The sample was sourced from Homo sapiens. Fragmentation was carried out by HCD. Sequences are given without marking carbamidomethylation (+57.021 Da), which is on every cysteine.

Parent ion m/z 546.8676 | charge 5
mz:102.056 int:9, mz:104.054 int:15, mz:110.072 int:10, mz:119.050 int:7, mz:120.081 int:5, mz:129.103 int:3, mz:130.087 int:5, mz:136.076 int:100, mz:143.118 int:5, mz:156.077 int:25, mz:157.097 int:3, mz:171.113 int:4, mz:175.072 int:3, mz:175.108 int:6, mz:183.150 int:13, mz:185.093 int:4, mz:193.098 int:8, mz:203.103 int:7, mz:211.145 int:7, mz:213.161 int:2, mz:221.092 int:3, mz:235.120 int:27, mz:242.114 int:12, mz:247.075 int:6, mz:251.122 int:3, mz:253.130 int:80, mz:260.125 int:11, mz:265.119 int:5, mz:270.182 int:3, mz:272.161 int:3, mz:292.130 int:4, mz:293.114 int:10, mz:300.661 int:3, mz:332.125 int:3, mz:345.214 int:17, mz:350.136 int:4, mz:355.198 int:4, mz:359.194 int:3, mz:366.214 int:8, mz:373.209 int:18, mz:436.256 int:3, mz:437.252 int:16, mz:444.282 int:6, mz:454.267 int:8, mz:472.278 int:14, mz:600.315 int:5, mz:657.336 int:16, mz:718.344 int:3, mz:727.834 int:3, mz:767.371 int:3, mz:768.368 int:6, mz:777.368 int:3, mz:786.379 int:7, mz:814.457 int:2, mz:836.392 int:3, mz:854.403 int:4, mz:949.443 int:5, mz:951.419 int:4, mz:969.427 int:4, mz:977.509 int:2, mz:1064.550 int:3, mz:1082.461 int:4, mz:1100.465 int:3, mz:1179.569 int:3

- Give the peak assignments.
  156.077: y1, 253.130: y2, 366.214: y3, 437.252: y4, 600.315: y5, 300.661: y5++, 657.336: y6, 786.379: y7, 949.443: y8, 1179.569: y22++, 203.103: b2, 260.125: b3, 373.209: b4, 472.278: b5, 718.344: b7, 235.120: y2-H2O, 768.368: y7-H2O, 185.093: b2-H2O, 242.114: b3-H2O, 355.198: b4-H2O, 454.267: b5-H2O, 727.834: b15-H2O++, 777.368: b16-H2O++, 175.108: a2, 345.214: a4, 444.282: a5, 129.103: internal GV-CO, 143.118: internal GI-CO, 157.097: internal GV, 171.113: internal GI, 183.150: internal PI-CO, 193.098: internal GY-CO, 211.145: internal PI, 213.161: internal IV, 221.092: internal GY, 247.075: internal MD, 265.119: internal YE-CO, 270.182: internal GIV, 272.161: internal TGI, 292.130: internal GYA, 293.114: internal YE, 332.125: internal YEG-H2O, 350.136: internal YEG, 102.056: Imm-E, 104.054: Imm-M, 110.072: Imm-H, 136.076: Imm-Y

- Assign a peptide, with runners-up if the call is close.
  * TTGIVMDSGDGVTHTVPIYEGYALPH - 99%